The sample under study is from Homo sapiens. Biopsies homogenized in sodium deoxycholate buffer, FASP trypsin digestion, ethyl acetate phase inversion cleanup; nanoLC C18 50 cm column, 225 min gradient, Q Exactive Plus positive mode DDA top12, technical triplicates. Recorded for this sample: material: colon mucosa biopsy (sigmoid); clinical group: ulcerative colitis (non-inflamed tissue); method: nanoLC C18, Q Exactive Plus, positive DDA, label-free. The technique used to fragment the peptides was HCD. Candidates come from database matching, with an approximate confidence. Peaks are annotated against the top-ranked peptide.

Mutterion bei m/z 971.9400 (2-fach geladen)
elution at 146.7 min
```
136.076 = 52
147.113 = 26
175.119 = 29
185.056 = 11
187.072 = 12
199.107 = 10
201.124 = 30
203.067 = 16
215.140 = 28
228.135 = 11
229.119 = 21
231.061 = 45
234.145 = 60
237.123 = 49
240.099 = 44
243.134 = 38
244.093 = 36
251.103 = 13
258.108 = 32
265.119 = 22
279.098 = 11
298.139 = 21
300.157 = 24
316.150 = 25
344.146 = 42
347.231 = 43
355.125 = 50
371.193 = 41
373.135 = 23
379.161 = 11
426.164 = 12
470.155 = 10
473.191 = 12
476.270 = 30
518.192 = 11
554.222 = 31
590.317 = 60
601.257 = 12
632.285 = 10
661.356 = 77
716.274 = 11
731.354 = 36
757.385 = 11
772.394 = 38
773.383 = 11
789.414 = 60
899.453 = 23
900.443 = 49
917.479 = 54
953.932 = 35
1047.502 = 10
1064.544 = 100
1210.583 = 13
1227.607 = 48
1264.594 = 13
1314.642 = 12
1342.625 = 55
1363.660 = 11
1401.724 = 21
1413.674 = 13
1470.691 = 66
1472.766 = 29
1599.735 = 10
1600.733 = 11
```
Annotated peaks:
147.113	y1
234.145	y2
347.231	y3
476.270	y4
590.317	y5
661.356	y6
789.414	y7
917.479	y8
1064.544	y9
1227.607	y10
1342.625	y11
1413.674	y12
1470.691	y13
1599.735	y14
231.061	b2
344.146	b3
473.191	b4
601.257	b6
716.274	b7
772.394	y7-NH3
899.453	y8-H2O
900.443	y8-NH3
1047.502	y9-NH3
1210.583	y10-NH3
203.067	a2
316.150	a3
187.072	internal EG
201.124	internal LS
215.140	internal IE-CO
229.119	internal DI
240.099	internal EGA-H2O
243.134	internal IE
244.093	internal NE
251.103	internal N[Deamidated]Y-CO
258.108	internal EGA
279.098	internal N[Deamidated]Y
300.157	internal IEG
371.193	internal IEGA
373.135	internal EGAN[Deamidated]
136.076	Imm-Y
1600.733	y14 M+1
Rank 1: DDIEGAN[Deamidated]YFQQANELSK
How sure: firm
Runners-up: none
Modified residues: deamidation on N7
Molecular formula: C83H123N21O33
Calculated mass: 1941.8592 Da
Protein match: NADH-ubiquinone oxidoreductase 75 kDa subunit, mitochondrial (NDUFS1, P28331)
Location: 657-673
Organism: Homo sapiens
Order not fixed by the main ion series: none